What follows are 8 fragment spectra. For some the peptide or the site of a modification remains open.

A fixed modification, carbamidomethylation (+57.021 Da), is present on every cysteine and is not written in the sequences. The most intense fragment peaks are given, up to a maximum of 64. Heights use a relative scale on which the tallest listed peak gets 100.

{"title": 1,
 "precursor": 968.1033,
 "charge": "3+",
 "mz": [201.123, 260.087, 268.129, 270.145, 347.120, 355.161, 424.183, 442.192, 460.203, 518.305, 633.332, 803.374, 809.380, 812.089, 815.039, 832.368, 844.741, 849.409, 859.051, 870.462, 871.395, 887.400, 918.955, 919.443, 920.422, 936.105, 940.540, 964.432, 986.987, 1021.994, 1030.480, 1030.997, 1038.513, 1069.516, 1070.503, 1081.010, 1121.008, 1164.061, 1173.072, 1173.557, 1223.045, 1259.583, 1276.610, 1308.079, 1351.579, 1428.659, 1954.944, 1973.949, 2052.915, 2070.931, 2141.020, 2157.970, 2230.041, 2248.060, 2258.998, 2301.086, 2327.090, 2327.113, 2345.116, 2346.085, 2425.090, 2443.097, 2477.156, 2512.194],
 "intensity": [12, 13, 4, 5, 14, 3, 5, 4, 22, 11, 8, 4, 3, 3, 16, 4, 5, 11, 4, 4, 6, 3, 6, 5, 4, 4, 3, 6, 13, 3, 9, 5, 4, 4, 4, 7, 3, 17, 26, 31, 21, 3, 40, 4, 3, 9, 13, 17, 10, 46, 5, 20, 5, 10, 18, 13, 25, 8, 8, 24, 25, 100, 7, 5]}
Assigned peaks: 201.123 -> b2; 260.087 -> internal SGD; 270.145 -> b3-H2O; 347.120 -> internal SSGD; 442.192 -> b5-H2O; 460.203 -> b5; 518.305 -> y4; 633.332 -> y5; 832.368 -> b9; 849.409 -> y7; 964.432 -> y8; 986.987 -> y18-H3PO4 2+; 1081.010 -> y20-H3PO4 2+; 1121.008 -> y20-H2O 2+; 1173.072 -> y22-H3PO4 2+; 1259.583 -> y11-NH3; 1276.610 -> y11; 1308.079 -> y24 2+; 1351.579 -> y25 2+; 1428.659 -> b15-NH3; 2052.915 -> y18-H2O; 2070.931 -> y18; 2157.970 -> y19; 2248.060 -> y21-H3PO4; 2258.998 -> y20; 2345.116 -> y22-H3PO4; 2425.090 -> y22-H2O; 2443.097 -> y22
Peptide: LSSGDPSTSPSLSQTT[+79.9663]PSKDTDDQSRK (confidence 50%) / LSSGDPSTSPSLS[+79.9663]QTTPSKDTDDQSRK (confidence 35%) / LSSGDPSTSPS[+79.9663]LSQTTPSKDTDDQSRK (confidence 10%) / LSSGDPSTSPSLSQT[+79.9663]TPSKDTDDQSRK (confidence 5%)
Positional isomers that this scan does not fully resolve.
Protein match: Protein phosphatase EYA3 (EYA3, Q99504)

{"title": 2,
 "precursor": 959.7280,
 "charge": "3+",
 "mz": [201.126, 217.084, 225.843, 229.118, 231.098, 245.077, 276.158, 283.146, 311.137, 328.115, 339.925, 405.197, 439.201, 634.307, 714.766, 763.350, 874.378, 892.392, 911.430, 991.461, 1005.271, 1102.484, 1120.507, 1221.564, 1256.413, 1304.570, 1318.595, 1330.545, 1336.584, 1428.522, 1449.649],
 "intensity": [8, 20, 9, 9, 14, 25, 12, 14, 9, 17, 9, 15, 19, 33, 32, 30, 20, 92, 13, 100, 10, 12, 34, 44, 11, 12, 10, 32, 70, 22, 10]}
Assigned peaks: 201.126 -> internal ID-CO; 217.084 -> internal TD; 229.118 -> internal ID; 231.098 -> internal TE; 245.077 -> internal DE; 276.158 -> y2; 405.197 -> y3; 634.307 -> y5; 714.766 -> b12 2+; 763.350 -> y6; 874.378 -> y7-H2O; 892.392 -> y7; 991.461 -> y8; 1102.484 -> y9-H2O; 1120.507 -> y9; 1221.564 -> y10; 1330.545 -> b12-H3PO4; 1336.584 -> y11; 1428.522 -> b12
Peptide: TATDS[+79.9663]DERIDDEIDTEVEETQEEK (confidence 35%) / T[+79.9663]ATDSDERIDDEIDTEVEETQEEK (confidence 25%) / TAT[+79.9663]DSDERIDDEIDTEVEETQEEK (confidence 25%)
Positional isomers that this scan does not fully resolve.
Protein match: Zinc finger CCCH domain-containing protein 8 (ZC3H8, Q8N5P1)

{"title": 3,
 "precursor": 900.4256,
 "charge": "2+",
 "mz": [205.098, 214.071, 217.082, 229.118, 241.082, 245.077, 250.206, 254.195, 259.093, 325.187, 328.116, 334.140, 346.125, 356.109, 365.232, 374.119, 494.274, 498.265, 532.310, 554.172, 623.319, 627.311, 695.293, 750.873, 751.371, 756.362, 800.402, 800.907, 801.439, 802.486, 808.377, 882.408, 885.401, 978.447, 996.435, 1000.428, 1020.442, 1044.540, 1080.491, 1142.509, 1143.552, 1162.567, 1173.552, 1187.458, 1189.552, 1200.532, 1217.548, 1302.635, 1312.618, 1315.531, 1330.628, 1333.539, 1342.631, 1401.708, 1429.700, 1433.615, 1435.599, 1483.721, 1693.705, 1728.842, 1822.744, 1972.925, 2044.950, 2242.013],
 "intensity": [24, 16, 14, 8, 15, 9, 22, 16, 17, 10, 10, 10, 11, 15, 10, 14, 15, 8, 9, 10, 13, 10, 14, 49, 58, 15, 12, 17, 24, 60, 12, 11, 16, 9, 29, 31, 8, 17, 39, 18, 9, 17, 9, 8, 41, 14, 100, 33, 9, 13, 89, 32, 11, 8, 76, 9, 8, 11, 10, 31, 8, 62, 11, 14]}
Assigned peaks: 217.082 -> b2; 801.439 -> y7; 1044.540 -> y10-H3PO4; 1142.509 -> y10; 1342.631 -> y12
Peptide: DTLQTVSSS[+79.9663]PVTEISR (confidence 45%) / DTLQTVS[+79.9663]SSPVTEISR (confidence 35%) / DTLQTVSS[+79.9663]SPVTEISR (confidence 10%)
Positional isomers that this scan does not fully resolve.
Protein match: Ligand-dependent nuclear receptor-interacting factor 1 (LRIF1, Q5T3J3)

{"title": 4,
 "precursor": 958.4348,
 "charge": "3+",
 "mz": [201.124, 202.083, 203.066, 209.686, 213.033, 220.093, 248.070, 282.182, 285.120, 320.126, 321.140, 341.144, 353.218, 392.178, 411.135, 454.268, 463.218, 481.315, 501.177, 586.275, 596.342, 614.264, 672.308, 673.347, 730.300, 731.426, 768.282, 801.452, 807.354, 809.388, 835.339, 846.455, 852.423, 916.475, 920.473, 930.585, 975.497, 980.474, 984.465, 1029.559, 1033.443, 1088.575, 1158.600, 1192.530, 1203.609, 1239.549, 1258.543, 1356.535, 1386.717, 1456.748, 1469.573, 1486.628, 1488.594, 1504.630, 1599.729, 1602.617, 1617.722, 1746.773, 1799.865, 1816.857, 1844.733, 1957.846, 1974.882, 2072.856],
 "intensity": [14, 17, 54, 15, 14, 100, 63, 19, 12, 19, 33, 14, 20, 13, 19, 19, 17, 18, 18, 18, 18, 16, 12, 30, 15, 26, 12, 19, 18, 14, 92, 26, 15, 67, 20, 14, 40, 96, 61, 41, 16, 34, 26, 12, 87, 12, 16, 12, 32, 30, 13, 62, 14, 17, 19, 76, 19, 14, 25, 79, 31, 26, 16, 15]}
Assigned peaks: 201.124 -> internal SL; 202.083 -> y2-H2O; 203.066 -> y2-NH3; 220.093 -> y2; 248.070 -> b2; 282.182 -> internal PIA; 321.140 -> y3; 353.218 -> internal PIAA; 392.178 -> y4; 411.135 -> b3; 454.268 -> internal LDKP; 463.218 -> y5; 673.347 -> y7; 801.452 -> y8; 835.339 -> b7; 916.475 -> y9; 1029.559 -> y10; 1033.443 -> b9; 1158.600 -> y11; 1386.717 -> y13; 1469.573 -> b13-H2O; 1504.630 -> b14-H3PO4; 1602.617 -> b14; 1617.722 -> b15-H3PO4; 1746.773 -> b16-H3PO4; 1844.733 -> b16; 1957.846 -> b17; 1974.882 -> b18-H3PO4; 2072.856 -> b18
Peptide: SCYSSLHPTS[+79.9663]SSIDLELDKPIAATSN (confidence 45%) / SCYSSLHPTSS[+79.9663]SIDLELDKPIAATSN (confidence 40%) / SCYSSLHPTSSS[+79.9663]IDLELDKPIAATSN (confidence 10%)
Positional isomers that this scan does not fully resolve.
Protein match: Phosphatidylinositol-3,5-bisphosphate 3-phosphatase MTMR3 (MTMR3, Q13615)

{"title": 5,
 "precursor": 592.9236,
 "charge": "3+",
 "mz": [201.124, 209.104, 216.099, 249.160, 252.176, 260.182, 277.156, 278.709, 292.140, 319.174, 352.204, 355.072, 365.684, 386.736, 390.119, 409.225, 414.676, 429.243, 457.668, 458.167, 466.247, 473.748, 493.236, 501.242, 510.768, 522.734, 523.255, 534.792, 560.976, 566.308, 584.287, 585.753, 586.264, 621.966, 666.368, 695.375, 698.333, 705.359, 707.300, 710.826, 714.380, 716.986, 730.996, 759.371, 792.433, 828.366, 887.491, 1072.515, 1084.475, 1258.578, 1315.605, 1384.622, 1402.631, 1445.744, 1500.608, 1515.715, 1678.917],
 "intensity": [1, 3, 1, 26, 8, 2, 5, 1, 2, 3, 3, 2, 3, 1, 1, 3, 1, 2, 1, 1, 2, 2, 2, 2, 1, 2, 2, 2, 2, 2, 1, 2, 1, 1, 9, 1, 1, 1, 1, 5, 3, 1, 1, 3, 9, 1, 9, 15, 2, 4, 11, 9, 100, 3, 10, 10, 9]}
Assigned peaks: 201.124 -> internal LS; 216.099 -> y4-NH3 2+; 249.160 -> a2; 277.156 -> b2; 319.174 -> y3; 365.684 -> y7-H3PO4 2+; 414.676 -> y7 2+; 501.242 -> y10-H3PO4 2+; 585.753 -> y11 2+; 707.300 -> y14 2+; 1072.515 -> y11-H3PO4; 1258.578 -> y13-H3PO4; 1315.605 -> y14-H3PO4; 1402.631 -> y15-H3PO4; 1500.608 -> y15; 1515.715 -> y16-H3PO4
Peptide: YLSGADAGVDRGS[+79.9663]ESGR (confidence 90%) / YLSGADAGVDRGSES[+79.9663]GR (confidence 10%)
Positional isomers that this scan does not fully resolve.
Backbone bonds with an ion: 5 of 16
Protein match: BUD13 homolog (BUD13, Q9BRD0)

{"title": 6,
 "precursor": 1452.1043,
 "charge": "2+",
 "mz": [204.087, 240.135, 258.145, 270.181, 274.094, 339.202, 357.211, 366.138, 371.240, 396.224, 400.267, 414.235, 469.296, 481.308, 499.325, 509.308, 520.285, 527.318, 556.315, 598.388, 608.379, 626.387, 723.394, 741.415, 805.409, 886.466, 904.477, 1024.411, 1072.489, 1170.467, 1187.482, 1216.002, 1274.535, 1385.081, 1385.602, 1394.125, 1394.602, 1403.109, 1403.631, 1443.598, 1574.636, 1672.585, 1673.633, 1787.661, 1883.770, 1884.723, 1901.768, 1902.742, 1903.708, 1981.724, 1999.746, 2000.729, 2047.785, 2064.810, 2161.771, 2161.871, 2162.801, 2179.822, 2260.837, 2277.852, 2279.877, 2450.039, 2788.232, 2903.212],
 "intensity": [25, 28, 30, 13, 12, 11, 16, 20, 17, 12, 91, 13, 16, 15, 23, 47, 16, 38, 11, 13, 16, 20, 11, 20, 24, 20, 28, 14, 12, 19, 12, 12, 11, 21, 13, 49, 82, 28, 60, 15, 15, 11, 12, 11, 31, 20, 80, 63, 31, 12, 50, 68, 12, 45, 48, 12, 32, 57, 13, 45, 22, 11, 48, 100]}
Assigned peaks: 240.135 -> b3-H2O; 258.145 -> b3; 270.181 -> internal LVG; 339.202 -> b4-H2O; 357.211 -> b4; 396.224 -> b5-H2O; 400.267 -> y3; 414.235 -> b5; 499.325 -> a6; 509.308 -> b6-H2O; 527.318 -> b6; 556.315 -> y5-H3PO4; 598.388 -> a7; 608.379 -> b7-H2O; 626.387 -> b7; 741.415 -> b8; 886.466 -> b9-H2O; 904.477 -> b9; 1072.489 -> y9-H3PO4; 1170.467 -> y9; 1274.535 -> y22-H3PO4 2+; 1403.109 -> precursor-H3PO4 2+; 1443.598 -> precursor-NH3 2+; 1574.636 -> y13-H3PO4; 1787.661 -> y14; 1901.768 -> y16-H3PO4; 1981.724 -> y16-H2O; 1999.746 -> y16; 2064.810 -> y17-H3PO4; 2162.801 -> y17; 2903.212 -> precursor
Peptide: GSLVGLVDYPDDEEEDEEEESS[+79.9663]PRK (confidence 95%)
Backbone bonds with an ion: 10 of 24
Protein match: Serine/threonine-protein phosphatase 4 regulatory subunit 3B (PPP4R3B, Q5MIZ7)

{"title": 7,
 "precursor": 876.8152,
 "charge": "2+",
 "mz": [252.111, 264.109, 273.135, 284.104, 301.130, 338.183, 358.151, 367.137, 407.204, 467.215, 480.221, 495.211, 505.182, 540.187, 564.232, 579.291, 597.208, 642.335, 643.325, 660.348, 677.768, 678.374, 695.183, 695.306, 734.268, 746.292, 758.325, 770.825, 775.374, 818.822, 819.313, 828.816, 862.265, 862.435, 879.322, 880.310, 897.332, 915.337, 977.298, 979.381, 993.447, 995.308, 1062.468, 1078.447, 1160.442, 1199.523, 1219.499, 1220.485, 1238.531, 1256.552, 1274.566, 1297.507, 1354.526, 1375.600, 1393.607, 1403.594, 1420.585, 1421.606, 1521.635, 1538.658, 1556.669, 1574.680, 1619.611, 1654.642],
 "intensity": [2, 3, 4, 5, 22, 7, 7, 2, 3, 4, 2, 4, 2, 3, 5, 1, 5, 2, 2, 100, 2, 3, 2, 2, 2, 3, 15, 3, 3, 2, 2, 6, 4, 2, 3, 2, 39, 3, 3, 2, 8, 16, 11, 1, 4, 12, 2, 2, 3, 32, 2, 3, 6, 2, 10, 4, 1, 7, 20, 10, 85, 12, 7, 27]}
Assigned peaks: 273.135 -> a2; 301.130 -> b2; 338.183 -> y2; 358.151 -> b3; 407.204 -> y3-H3PO4; 467.215 -> a4; 495.211 -> b4; 505.182 -> y3; 564.232 -> b5-H3PO4; 660.348 -> y6-H3PO4; 677.768 -> y12-H3PO4 2+; 746.292 -> y13-H3PO4 2+; 758.325 -> y6; 775.374 -> y7-H3PO4; 862.265 -> b7-H2O; 897.332 -> b8-H3PO4; 977.298 -> b8-H2O; 993.447 -> y9-H3PO4; 995.308 -> b8; 1160.442 -> y10-H3PO4; 1297.507 -> y11-H3PO4; 1354.526 -> y12-H3PO4
Peptide: YHGHS[+79.9663]MSDPGVS[+79.9663]YR (confidence 99%)
Backbone bonds with an ion: 6 of 13

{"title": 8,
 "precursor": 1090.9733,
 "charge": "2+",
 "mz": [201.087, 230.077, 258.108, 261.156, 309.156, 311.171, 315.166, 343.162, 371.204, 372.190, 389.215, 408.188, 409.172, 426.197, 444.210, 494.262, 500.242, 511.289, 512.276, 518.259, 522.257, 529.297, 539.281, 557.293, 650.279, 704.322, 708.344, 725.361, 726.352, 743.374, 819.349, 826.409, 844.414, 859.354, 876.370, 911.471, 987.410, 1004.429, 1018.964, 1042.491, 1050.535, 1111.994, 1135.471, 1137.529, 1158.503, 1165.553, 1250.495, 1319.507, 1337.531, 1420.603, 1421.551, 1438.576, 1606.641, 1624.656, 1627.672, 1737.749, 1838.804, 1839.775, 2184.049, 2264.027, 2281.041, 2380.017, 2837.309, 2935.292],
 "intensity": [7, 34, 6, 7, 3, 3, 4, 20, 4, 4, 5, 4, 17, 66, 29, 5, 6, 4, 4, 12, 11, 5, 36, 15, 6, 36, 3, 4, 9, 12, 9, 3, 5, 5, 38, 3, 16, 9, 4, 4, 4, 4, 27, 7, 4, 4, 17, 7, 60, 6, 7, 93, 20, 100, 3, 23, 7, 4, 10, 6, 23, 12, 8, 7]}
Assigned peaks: 230.077 -> b2; 258.108 -> internal EQ; 261.156 -> y2; 315.166 -> a3; 343.162 -> b3; 371.204 -> y3-H2O; 372.190 -> y3-NH3; 389.215 -> y3; 426.197 -> b4-H2O; 444.210 -> b4; 500.242 -> y4-H2O; 518.259 -> y4; 529.297 -> a5; 539.281 -> b5-H2O; 557.293 -> b5; 704.322 -> y6; 725.361 -> b6-H2O; 726.352 -> b6-NH3; 743.374 -> b6; 819.349 -> y7; 826.409 -> b7-H2O; 844.414 -> b7; 876.370 -> y8; 987.410 -> y9-NH3; 1004.429 -> y9; 1135.471 -> y10; 1250.495 -> y11; 1319.507 -> y12-H2O; 1337.531 -> y12; 1421.551 -> y13-NH3; 1438.576 -> y13; 1606.641 -> y14-H2O; 1624.656 -> y14; 1737.749 -> y15; 1838.804 -> y16
Peptide: DNLTLWTSDMQGDGEEQNK (confidence 99%)
Backbone bonds with an ion: 15 of 18
Protein match: 14-3-3 protein epsilon (YWHAE, P62258)

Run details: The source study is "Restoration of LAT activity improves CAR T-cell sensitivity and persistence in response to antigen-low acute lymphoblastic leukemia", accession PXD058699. Species of origin: Homo sapiens. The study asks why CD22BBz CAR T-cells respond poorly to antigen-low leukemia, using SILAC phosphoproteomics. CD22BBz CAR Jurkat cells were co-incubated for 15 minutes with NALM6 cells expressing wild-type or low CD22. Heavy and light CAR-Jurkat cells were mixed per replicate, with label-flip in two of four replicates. Cleaved with trypsin. Acquisition was done on Q Exactive HF-X. Charge deconvolution was applied to those fragments whose charge was readable.